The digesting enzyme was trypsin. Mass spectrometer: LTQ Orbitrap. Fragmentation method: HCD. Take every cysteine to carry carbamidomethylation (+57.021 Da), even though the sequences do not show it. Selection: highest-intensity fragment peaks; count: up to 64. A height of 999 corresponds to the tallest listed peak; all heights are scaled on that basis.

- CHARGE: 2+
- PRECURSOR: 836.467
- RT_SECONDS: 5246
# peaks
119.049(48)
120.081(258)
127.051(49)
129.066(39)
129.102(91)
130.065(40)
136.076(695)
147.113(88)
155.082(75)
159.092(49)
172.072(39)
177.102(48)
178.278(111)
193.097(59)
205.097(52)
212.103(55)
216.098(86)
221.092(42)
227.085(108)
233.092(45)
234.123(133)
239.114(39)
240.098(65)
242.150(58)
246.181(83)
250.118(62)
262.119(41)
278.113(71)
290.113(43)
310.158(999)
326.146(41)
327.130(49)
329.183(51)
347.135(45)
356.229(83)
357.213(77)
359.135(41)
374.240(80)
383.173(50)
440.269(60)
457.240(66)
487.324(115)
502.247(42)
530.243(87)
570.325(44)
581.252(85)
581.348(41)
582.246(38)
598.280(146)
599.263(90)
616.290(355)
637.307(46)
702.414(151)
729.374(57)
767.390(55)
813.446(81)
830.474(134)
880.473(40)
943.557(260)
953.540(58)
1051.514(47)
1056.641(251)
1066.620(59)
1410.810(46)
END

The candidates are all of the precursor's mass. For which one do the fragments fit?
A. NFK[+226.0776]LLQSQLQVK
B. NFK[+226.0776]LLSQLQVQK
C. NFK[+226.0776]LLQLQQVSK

A, that is, NFK[+226.0776]LLQSQLQVK.

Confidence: 0.90
Identified fragments: [(120.081, "imm F"), (129.102, "y1-H2O"), (147.113, "y1"), (234.123, "a2"), (246.181, "y2"), (262.119, "b2"), (329.183, "internal LQS"), (356.229, "y3-H2O"), (357.213, "y3-NH3"), (374.240, "y3"), (457.240, "internal LQSQ"), (487.324, "y4"), (581.348, "internal K[+226.0776]LL"), (598.280, "b3-H2O"), (599.263, "b3-NH3"), (616.290, "b3"), (702.414, "y6"), (729.374, "b4"), (813.446, "y7-NH3"), (830.474, "y7"), (943.557, "y8"), (1056.641, "y9"), (1410.810, "y10")]